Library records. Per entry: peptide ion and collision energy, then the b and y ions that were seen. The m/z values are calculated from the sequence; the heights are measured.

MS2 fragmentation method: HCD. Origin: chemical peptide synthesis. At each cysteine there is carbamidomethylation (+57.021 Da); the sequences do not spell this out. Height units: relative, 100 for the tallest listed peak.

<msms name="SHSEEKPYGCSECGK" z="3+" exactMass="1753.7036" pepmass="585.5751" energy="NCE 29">
<MZ>147.113 204.134 225.098 312.130 364.165 398.185 441.173 479.717 529.208 570.215 580.240 588.243 593.255 631.759 657.776 696.280 698.310 722.298 740.270 765.814 776.296 797.292 804.806 960.355 1057.408</MZ>
<rel>2 3 62 6 6 3 3 4 20 7 29 2 7 1 8 4 5 12 3 100 2 16 2 6 21</rel>
<ion>"y1" "y2" "b2" "b3" "y3" "b7++" "b4" "b8++" "y9++" "b5" "y5" "b10++" "y10++" "b11++" "y11++" "b12++" "b6" "y12++" "y6" "y13++" "b13++" "y7" "b14++" "y8" "y9"</ion>
</msms>

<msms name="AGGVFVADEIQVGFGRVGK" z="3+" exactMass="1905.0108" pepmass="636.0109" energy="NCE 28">
<MZ>129.066 186.087 204.134 285.156 410.245 432.224 474.275 516.325 530.817 531.293 595.338 652.852 663.394 688.370 720.415 737.904 811.438 819.484 860.973 889.483 917.994 947.542 959.483 1060.626 1189.669 1304.696 1375.733</MZ>
<rel>3 11 2 15 1 7 1 3 2 3 5 8 2 45 20 41 100 10 3 7 7 10 1 3 1 1 1</rel>
<ion>"b2" "b3" "y2" "b4" "y8++" "b5" "y9++" "y5" "y10++" "b6" "y11++" "y12++" "y6" "y13++" "y7" "y14++" "y15++" "y8" "y16++" "y17++" "y18++" "y9" "b10" "y10" "y11" "y12" "y13"</ion>
</msms>

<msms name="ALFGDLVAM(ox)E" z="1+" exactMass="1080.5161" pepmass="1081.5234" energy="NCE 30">
<MZ>185.128 295.096 332.197 366.133 465.201 504.245 578.285 617.329 716.398 787.435</MZ>
<rel>21 42 19 56 10 100 11 81 42 12</rel>
<ion>"b2" "y2" "b3" "y3" "y4" "b5" "y5" "b6" "b7" "b8"</ion>
</msms>

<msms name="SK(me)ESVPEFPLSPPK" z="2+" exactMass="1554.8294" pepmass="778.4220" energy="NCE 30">
<MZ>230.150 244.166 341.218 359.193 428.250 446.225 545.293 638.387 771.388 785.456 918.457 1011.551 1128.594 1215.626</MZ>
<rel>5 18 100 6 6 17 38 12 5 4 14 50 6 26</rel>
<ion>"b2" "y2" "y3" "b3" "y4" "b4" "b5" "y6" "b7" "y7" "b8" "y9" "b10" "b11"</ion>
</msms>

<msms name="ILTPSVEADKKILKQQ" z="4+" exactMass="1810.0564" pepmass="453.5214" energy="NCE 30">
<MZ>147.076 227.175 275.135 328.223 379.250 394.896 403.230 443.298 495.287 500.811 512.308 516.314 528.970 536.330 591.840 600.851 629.398 650.385 693.901 742.428 757.493 792.951 885.588</MZ>
<rel>13 29 8 10 8 5 13 37 100 6 5 13 34 20 16 39 14 23 51 54 13 4 4</rel>
<ion>"y1" "b2" "y2" "b3" "y6++" "b11+++" "y3" "y7++" "y13+++" "y8++" "b5" "y4" "y14+++" "y9++" "b11++" "y10++" "y5" "y11++" "y12++" "y13++" "y6" "y14++" "y7"</ion>
</msms>

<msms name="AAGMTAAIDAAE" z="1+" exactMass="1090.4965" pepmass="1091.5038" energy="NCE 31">
<MZ>219.098 432.191 503.228 574.265 687.349 802.376 873.413</MZ>
<rel>16 58 100 93 19 24 20</rel>
<ion>"y2" "b5" "b6" "b7" "b8" "b9" "b10"</ion>
</msms>

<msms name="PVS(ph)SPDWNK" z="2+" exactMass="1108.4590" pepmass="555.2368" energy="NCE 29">
<MZ>147.113 197.128 261.156 364.127 447.235 451.159 562.262 659.315 663.239 746.347 913.345</MZ>
<rel>58 87 56 48 79 12 17 100 40 64 85</rel>
<ion>"y1" "b2" "y2" "b3" "y3" "b4" "y4" "y5" "b6" "y6" "y7"</ion>
</msms>

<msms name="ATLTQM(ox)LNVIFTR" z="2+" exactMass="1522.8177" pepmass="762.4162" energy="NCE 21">
<MZ>175.119 276.167 387.224 423.235 515.282 536.319 569.308 619.832 635.388 662.318 676.374 726.898 749.430 775.402 862.515 988.513 1009.550 1101.597 1137.609 1238.656</MZ>
<rel>17 25 25 100 8 83 25 75 17 8 75 8 42 17 33 33 42 25 42 33</rel>
<ion>"y1" "y2" "b4" "y3" "b5" "y4" "y9++" "y10++" "y5" "b6" "y11++" "y12++" "y6" "b7" "y7" "b9" "y8" "b10" "y9" "y10"</ion>
</msms>

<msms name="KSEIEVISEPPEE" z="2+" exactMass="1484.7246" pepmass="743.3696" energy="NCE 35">
<MZ>148.060 277.103 345.177 374.156 458.261 471.209 587.304 686.372 799.456 886.488 1015.531 1112.583</MZ>
<rel>4 3 2 37 4 100 6 13 9 3 11 1</rel>
<ion>"y1" "y2" "b3" "y3" "b4" "y4" "b5" "b6" "b7" "b8" "b9" "b10"</ion>
</msms>

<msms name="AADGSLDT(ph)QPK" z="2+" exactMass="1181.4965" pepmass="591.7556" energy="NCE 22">
<MZ>143.081 147.113 244.166 258.108 315.130 402.162 463.205 515.246 520.718 553.238 556.237 630.273 668.265 781.349 868.381 925.403 939.346 1040.430</MZ>
<rel>56 14 36 41 11 20 8 15 100 16 28 8 58 56 32 67 6 85</rel>
<ion>"b2" "y1" "y2" "b3" "b4" "b5" "y8++" "b6" "y9++" "y4" "y10++" "b7" "y5" "y6" "y7" "y8" "b9" "y9"</ion>
</msms>

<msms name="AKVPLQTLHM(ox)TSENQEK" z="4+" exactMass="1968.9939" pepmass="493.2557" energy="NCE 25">
<MZ>147.113 198.634 200.139 255.176 276.155 299.208 319.205 367.669 369.729 396.261 404.214 441.908 445.207 487.893 491.711 509.345 518.257 557.938 560.240 568.318 590.961 616.782 618.842 633.660 637.403 647.299 662.358 667.306 726.879 731.336 734.332 738.451 787.878 835.379 836.404 982.415 1119.474</MZ>
<rel>6 4 13 6 3 15 15 1 2 52 4 2 3 5 2 30 23 13 24 1 12 20 4 6 4 22 5 100 2 34 6 2 1 6 8 6 1</rel>
<ion>"y1" "b4++" "b2" "b5++" "y2" "b3" "b6++" "y6++" "b7++" "b4" "y3" "b12+++" "y11+++" "y12+++" "y8++" "b5" "y4" "y14+++" "y9++" "b10++" "y15+++" "y10++" "b11++" "y16+++" "b6" "y5" "b12++" "y11++" "b13++" "y12++" "y6" "b7" "y13++" "y7" "y14++" "y8" "y9"</ion>
</msms>